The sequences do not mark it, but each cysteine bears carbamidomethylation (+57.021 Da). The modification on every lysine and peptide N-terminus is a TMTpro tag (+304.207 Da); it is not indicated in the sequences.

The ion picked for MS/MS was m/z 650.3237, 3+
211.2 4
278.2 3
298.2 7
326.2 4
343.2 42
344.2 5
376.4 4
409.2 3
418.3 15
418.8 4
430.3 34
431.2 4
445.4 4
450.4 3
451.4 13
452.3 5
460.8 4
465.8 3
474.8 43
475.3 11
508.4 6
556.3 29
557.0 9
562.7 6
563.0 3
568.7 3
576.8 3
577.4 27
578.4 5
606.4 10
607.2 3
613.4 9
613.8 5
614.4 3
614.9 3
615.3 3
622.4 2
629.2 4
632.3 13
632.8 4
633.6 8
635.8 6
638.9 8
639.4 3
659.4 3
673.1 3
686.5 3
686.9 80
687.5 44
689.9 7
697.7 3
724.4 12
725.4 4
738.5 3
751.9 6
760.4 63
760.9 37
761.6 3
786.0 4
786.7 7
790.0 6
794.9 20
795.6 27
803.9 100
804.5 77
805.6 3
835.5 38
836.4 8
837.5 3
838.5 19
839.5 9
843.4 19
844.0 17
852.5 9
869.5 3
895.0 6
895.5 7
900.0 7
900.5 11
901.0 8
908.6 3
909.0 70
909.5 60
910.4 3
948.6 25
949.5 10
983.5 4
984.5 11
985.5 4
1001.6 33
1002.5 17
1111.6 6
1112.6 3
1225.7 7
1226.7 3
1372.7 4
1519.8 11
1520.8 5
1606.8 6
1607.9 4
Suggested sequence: ATENDIYNFFSPLN
How sure: 0.99
PTMs: only the fixed ones | Elemental formula: C83[13C]7H130N18[15N]2O28 | Precursor error: -2.4 ppm | Intensity explained: 62% | Bonds covered: 11 of 13 | Neutral mass: 1947.949 Da | Peptide ends: one end was not made by the enzyme | Residues the ladder does not order: T2-E3, N4-D5
Peak identities:
326.2  y3-17
343.2  y3
376.4  b1
418.3  b5^2+
430.3  y4
431.2  y4 isotope
474.8  b6^2+
556.3  b7^2+
577.4  y5
606.4  b3
607.2  b3 isotope
613.4  b8^2+
686.9  b9^2+
724.4  y6
725.4  y6 isotope
760.4  b10^2+
794.9  b11-18^2+
803.9  b11^2+
835.5  b5
836.4  b5 isotope
838.5  y7
839.5  y7 isotope
843.4  b12-18^2+
852.5  b12^2+
900.0  b13-18^2+
909.0  b13^2+
948.6  b6
949.5  b6 isotope
983.5  y8-18
984.5  y8-17
985.5  y8-17 isotope
1001.6  y8
1002.5  y8 isotope
1111.6  b7
1112.6  b7 isotope
1225.7  b8
1226.7  b8 isotope
1372.7  b9
1519.8  b10
1520.8  b10 isotope
1606.8  b11
1607.9  b11 isotope

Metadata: In terms of species, the sample is from Homo sapiens. Sample details: material: cultured cells; extract: OOPS interface (RNA-bound proteins); mixed conditions: mesothelioma patient-derived cell lines 7T, 8T, 13T and healthy primary control cells. For digestion, trypsin was used. The instrument was Orbitrap Fusion Lumos, and the fragmentation method was CID. MS2 resolution: low (0.5 m/z tolerance).